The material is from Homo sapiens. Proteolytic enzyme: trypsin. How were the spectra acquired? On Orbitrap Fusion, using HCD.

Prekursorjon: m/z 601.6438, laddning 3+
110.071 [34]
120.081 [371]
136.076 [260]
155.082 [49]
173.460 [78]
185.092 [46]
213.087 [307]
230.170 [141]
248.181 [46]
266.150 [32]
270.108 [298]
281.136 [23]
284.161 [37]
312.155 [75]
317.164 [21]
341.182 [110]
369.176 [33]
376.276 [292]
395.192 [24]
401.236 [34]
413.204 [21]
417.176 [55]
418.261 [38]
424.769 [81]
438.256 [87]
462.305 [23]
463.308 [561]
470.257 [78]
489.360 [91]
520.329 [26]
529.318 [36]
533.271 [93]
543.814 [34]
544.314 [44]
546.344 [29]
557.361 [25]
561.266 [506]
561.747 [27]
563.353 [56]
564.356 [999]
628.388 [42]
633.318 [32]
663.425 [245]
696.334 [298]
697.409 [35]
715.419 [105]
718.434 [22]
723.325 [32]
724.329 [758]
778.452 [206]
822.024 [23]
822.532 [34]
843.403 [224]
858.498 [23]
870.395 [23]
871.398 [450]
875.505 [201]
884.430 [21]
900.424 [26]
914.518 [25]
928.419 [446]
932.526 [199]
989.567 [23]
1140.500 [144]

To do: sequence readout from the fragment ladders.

At charge 3+, a precursor m/z of 601.6438 gives a neutral mass of 1801.910 Da.

y-ion ladder, read starting at the C-terminus, from H2O plus a proton (19.018):
y1 376.276: +357.258 = K(+229.16)
y2 463.308: +87.032 = S
y3 564.356: +101.048 = T
y4 663.425: +99.069 = V
y5 778.452: +115.027 = D
y6 875.505: +97.053 = P
y7 932.526: +57.021 = G
Beyond the last y ion, up to the whole peptide (MH+): 870.39 = a gap of unknown composition

Reading from the N-terminal end, the b series starts at a proton (1.007):
b? 401.236: +400.229 = a gap that may be G + N, after taking off the terminal +229.16 (this step gives no order)
b? 561.266: +160.030 = C(+57.02)
b? 724.329: +163.063 = Y
b? 871.398: +147.069 = F
b? 928.419: +57.021 = G
b? 1140.500: +212.081 = a gap that may be D + P (this step gives no order)

Partial sequence: <400.229>C(cam)YFGPDVTSK(tmt).

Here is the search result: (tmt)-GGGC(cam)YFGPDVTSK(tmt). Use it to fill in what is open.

(tmt)-GGG weighs 400.227, for the gap of 400.229.
Calculated mass 1801.907 Da; observed 1801.910 Da.

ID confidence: confident
Explained peaks: {"376.276": "y1+ +K(tmt)", "463.308": "y2+ +S", "564.356": "y3+ +T", "663.425": "y4+ +V", "778.452": "y5+ +D", "875.505": "y6+ +P", "438.256": "y6++", "932.526": "y7+ +G", "401.236": "b3+ +(tmt)-GGG", "561.266": "b4+ +C(cam)", "724.329": "b5+ +Y", "871.398": "b6+ +F", "928.419": "b7+ +G", "1140.500": "b9+ +PD", "546.344": "y3-H2O+", "914.518": "y7-H2O+", "533.271": "a4+", "696.334": "a5+", "843.403": "a6+", "900.424": "a7+", "155.082": "int. GP", "185.092": "int. PD-CO", "213.087": "int. PD", "270.108": "int. GPD", "312.155": "int. PDV", "369.176": "int. GPDV", "413.204": "int. PDVT", "417.176": "int. FGPD", "120.081": "imm(F)", "136.076": "imm(Y)", "230.170": "intact tag"}